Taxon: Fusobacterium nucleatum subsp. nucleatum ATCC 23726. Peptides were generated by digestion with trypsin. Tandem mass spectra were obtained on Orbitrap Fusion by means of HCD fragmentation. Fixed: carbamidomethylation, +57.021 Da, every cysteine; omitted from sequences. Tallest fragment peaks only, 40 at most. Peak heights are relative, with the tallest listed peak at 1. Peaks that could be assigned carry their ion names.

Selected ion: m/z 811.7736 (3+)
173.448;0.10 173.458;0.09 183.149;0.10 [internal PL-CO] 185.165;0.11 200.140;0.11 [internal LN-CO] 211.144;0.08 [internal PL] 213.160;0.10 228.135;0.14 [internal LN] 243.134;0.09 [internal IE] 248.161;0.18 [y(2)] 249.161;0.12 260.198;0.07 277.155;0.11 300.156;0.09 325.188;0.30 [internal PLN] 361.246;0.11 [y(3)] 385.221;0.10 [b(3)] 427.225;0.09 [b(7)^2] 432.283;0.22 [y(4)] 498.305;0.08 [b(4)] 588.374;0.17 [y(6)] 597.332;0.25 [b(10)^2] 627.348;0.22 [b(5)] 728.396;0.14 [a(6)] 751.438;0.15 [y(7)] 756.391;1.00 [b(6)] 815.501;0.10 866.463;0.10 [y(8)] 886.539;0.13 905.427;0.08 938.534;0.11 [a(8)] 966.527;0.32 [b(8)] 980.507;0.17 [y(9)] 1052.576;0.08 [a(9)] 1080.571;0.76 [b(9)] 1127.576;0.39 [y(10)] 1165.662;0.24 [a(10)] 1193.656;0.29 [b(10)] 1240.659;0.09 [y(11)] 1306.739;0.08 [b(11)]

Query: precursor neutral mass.
Multiplying (m/z − 1.00728) by 3 gives a neutral mass of 2432.299 Da.

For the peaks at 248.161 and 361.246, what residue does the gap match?
The distance between the peaks is 113.085, which fits the residue mass of leucine or isoleucine (L/I), 113.084.

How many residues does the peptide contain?
21 residues.

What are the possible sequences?
RLDIEEPLNLIFNDYGVAITK (0.99)